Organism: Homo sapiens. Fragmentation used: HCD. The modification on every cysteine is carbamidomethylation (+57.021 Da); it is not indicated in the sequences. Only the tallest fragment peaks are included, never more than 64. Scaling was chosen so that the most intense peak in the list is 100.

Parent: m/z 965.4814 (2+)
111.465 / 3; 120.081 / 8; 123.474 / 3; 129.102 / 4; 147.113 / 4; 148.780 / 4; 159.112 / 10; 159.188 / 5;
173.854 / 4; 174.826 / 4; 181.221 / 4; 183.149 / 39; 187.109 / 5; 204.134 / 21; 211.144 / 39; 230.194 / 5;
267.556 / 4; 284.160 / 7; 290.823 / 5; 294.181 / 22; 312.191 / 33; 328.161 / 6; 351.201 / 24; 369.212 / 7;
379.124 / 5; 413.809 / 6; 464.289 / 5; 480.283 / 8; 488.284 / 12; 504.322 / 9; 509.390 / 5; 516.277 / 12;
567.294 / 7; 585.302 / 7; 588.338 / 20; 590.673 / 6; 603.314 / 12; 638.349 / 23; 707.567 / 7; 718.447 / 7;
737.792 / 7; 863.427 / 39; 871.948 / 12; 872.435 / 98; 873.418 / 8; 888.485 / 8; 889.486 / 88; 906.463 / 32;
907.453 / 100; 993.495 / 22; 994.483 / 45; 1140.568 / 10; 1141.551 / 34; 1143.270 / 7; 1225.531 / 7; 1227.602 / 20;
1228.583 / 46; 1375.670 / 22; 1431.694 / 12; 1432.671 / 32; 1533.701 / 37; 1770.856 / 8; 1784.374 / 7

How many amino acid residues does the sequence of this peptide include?
It contains 19 residues.

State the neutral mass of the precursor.
1928.948 Da. Working: subtract the proton mass 1.00728 from the m/z, then multiply by 2.

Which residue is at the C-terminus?
Lysine (K)

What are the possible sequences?
SVPLTGFSFSPGN[Deamidated]SSLFGK
Certainty: near certain

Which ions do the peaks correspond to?
120.081 immonium F
129.102 y(1)-H2O+
147.113 y(1)+
159.112 a(2)+
183.149 internal PL-CO
187.109 b(2)+
204.134 y(2)+
211.144 internal PL
284.160 b(3)+
294.181 internal PLT-H2O
312.191 internal PLT
351.201 y(3)+
369.212 internal PLTG
464.289 y(4)+
480.283 b(5)-H2O+
516.277 internal PLTGF
603.314 internal PLTGFS
638.349 y(6)+
863.427 y(17)-H2O++
872.435 y(17)++
907.453 y(9)+
994.483 y(10)+
1141.551 y(11)+
1228.583 y(12)+
1375.670 y(13)+
1432.671 y(14)+
1533.701 y(15)+

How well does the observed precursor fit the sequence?
Error in ppm: -1.9 (calculated m/z 965.4833).

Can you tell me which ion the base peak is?
What appears at m/z 907.453 is y(9)+, namely the last 9 residues (PGNSSLFGK), charge 1+.